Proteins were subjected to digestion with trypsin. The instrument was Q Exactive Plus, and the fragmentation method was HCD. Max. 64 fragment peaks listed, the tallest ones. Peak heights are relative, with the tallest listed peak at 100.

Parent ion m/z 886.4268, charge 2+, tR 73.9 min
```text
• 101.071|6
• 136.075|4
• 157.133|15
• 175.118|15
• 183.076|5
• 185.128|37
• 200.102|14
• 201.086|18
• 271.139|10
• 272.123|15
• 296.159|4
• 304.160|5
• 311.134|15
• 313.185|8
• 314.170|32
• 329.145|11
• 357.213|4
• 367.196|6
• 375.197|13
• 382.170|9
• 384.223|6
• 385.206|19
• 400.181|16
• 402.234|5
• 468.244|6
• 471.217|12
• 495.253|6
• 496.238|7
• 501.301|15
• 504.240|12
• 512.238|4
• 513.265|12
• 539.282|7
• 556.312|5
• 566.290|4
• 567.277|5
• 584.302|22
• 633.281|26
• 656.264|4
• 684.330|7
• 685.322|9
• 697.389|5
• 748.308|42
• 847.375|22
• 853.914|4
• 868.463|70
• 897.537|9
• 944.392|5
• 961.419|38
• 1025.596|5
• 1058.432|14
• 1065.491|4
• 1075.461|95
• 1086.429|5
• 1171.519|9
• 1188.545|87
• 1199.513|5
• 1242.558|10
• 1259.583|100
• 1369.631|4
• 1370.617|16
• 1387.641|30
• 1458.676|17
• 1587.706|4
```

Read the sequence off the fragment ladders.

The precursor is at m/z 886.4268, its charge is 2+, and its neutral mass is 1770.839 Da.

Here is the y series, read from the C-terminus and starting from water plus a proton (19.018):
y1 175.118: +156.100 = R
y2 304.160: +129.042 = E
y3 375.197: +71.037 = A
y4 504.240: +129.043 = E
y5 633.281: +129.041 = E
y6 748.308: +115.027 = D
y7 847.375: +99.067 = V
y8 961.419: +114.044 = N
y9 1075.461: +114.042 = N
y10 1188.545: +113.084 = L/I
y11 1259.583: +71.038 = A
y12 1387.641: +128.058 = Q
y13 1458.676: +71.035 = A
y14 1587.706: +129.030 = E
MH+ minus the last y ion: 184.14 = a gap that may be A + L/I (this step gives no order)

In the b series, reading runs from the N-terminus and begins at a proton (1.007):
b2 185.128: +184.121 = a gap that may be A + L/I (this step gives no order)
b3 314.170: +129.042 = E
b4 385.206: +71.036 = A
b5 513.265: +128.059 = Q
b6 584.302: +71.037 = A
b7 697.389: +113.087 = L/I

Putting the steps together: <184.121>EAQALNNVDEEAER. This is not a full sequence. I and L are not distinguished.

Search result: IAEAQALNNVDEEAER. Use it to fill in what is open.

IA weighs 184.121, for the gap of 184.121.
The whole peptide comes to 1770.838 Da, against 1770.839 measured.

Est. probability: 0.99
Assignments: 101.071 (Imm-Q), 157.133 (a2), 175.118 (y1), 183.076 (int. AE-H2O), 185.128 (b2), 200.102 (int. AQ), 201.086 (int. AE), 271.139 (int. AQA), 272.123 (int. AEA), 296.159 (b3-H2O), 304.160 (y2), 311.134 (int. EAQ-H2O), 313.185 (int. QAL), 314.170 (b3), 329.145 (int. EAQ), 357.213 (a4), 367.196 (b4-H2O), 375.197 (y3), 384.223 (int. AQAL), 385.206 (b4), 400.181 (int. AEAQ), 495.253 (b5-H2O), 496.238 (b5-NH3), 504.240 (y4), 513.265 (b5), 566.290 (b6-H2O), 567.277 (b6-NH3), 584.302 (b6), 633.281 (y5), 685.322 (y12-H2O^2+), 697.389 (b7), 748.308 (y6), 847.375 (y7), 944.392 (y8-NH3), 961.419 (y8), 1058.432 (y9-NH3), 1075.461 (y9), 1171.519 (y10-NH3), 1188.545 (y10), 1242.558 (y11-NH3), 1259.583 (y11), 1369.631 (y12-H2O), 1370.617 (y12-NH3), 1387.641 (y12), 1458.676 (y13), 1587.706 (y14)